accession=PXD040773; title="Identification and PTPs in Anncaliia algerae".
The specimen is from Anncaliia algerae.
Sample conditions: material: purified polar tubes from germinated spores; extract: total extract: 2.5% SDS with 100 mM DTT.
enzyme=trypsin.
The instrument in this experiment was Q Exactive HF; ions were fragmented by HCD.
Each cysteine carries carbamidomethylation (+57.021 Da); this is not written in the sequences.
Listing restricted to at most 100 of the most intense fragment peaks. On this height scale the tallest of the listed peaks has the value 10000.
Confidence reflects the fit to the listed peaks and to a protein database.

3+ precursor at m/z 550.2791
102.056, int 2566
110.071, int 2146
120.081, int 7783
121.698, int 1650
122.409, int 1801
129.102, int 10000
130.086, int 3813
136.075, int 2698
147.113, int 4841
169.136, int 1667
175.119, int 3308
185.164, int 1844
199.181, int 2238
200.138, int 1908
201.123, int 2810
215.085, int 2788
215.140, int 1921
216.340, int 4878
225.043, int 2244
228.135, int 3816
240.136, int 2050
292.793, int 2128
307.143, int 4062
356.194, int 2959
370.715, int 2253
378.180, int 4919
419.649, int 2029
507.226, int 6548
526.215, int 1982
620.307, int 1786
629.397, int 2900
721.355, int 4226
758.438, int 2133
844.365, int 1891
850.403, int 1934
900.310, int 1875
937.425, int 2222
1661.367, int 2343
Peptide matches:
1) LNQVGTVSETIEACK, near certain, 99%
PTMs: only the fixed ones | Calculated monoisotopic mass: 1647.8138 Da | Cleavages seen: 10 of 14 | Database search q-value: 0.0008 | Residues whose order the peaks leave open: L1-N2, V4-V7
Identified fragments: 129.102 y1-H2O, 507.226 y4, 378.180 y3, 147.113 y1, 721.355 y6, 307.143 y2, 228.135 b2, 130.086 y1-NH3, 356.194 b3, 102.056 imm(E), 937.425 y8, 850.403 y7, 200.138 a2, 620.307 y5